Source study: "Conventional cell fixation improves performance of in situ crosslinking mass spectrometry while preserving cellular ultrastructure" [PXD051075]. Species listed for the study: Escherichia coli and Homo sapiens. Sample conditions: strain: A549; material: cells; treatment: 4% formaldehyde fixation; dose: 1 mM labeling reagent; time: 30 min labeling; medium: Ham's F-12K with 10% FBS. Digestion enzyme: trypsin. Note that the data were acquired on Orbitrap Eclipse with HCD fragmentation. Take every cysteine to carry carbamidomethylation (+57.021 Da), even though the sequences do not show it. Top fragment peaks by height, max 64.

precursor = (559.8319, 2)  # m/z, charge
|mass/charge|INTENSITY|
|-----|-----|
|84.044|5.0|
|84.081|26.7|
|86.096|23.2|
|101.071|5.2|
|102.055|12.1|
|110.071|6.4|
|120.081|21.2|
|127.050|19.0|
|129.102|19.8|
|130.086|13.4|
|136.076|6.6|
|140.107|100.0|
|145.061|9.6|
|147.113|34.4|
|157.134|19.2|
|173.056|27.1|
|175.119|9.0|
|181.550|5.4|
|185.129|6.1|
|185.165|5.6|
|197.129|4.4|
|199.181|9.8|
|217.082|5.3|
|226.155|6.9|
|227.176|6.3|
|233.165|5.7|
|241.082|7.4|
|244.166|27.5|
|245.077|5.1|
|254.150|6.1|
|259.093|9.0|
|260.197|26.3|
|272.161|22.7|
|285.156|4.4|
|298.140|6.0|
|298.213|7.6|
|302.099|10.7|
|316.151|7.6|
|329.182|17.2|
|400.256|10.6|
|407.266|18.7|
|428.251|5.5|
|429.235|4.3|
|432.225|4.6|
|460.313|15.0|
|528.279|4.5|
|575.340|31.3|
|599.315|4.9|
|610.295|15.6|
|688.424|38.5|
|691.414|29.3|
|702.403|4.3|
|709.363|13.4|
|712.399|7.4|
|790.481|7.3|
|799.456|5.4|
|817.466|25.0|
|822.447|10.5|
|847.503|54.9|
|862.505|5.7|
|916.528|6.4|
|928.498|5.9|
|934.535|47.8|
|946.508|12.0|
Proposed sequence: LASLNAAAFLK (firm, 99%)
Modified residues: none
Chemical formula: C52H87N13O14
Error: -0.3 ppm
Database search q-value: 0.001
Source protein: Bromo adjacent homology domain-containing 1 protein (BAHD1, Q8TBE0)
Protein's organism: Homo sapiens
Measured neutral mass: 1117.649 Da
Stretches of unproven order: L1-A2, L4-A8
Matched peaks: 84.08 immonium K-NH3, 86.10 immonium L/I, 120.08 immonium F, 129.10 y1-H2O, 130.09 y1-NH3, 147.11 y1, 157.13 a2, 185.13 b2, 244.17 a3, 254.15 b3-H2O, 260.20 y2, 272.16 b3, 407.27 y3, 712.40 b8, 847.50 y8, 916.53 y9-H2O, 934.54 y9
Another precursor seems to contribute: GDEELDSLIK (2+, m/z 559.78): 173.06 b2, 302.10 b3, 460.31 y4, 575.34 y5, 688.42 y6, 817.47 y7, 946.51 y8